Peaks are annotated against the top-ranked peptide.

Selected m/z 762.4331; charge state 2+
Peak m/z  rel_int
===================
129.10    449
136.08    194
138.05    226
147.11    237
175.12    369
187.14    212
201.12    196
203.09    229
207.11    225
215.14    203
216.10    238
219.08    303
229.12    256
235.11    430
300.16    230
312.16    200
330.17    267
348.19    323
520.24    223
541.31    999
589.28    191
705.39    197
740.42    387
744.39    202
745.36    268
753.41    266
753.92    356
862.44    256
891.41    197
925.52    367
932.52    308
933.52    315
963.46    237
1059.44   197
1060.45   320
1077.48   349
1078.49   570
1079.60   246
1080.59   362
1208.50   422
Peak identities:
175.12,y1
925.52,y9
541.31,y10++
215.14,b2
187.14,a2
753.92,precursor-NH3++
Match: TILDRPGANQLIGR
Est. probability: 90%
Other possibilities: none in contention
PTMs: none
Calculated monoisotopic mass: 1522.8580 Da
Bond coverage: 4 of 13
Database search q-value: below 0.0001
Order taken from the database: T1-I2, L3-D4, P6-G13

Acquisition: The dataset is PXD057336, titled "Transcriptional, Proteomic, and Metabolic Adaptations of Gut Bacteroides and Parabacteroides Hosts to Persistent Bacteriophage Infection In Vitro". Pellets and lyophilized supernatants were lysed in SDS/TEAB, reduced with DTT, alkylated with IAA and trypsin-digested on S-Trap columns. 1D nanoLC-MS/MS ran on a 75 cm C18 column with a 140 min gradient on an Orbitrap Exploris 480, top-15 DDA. The protein sample was treated with trypsin for digestion. Which instrument and fragmentation? Orbitrap Exploris 480 and HCD.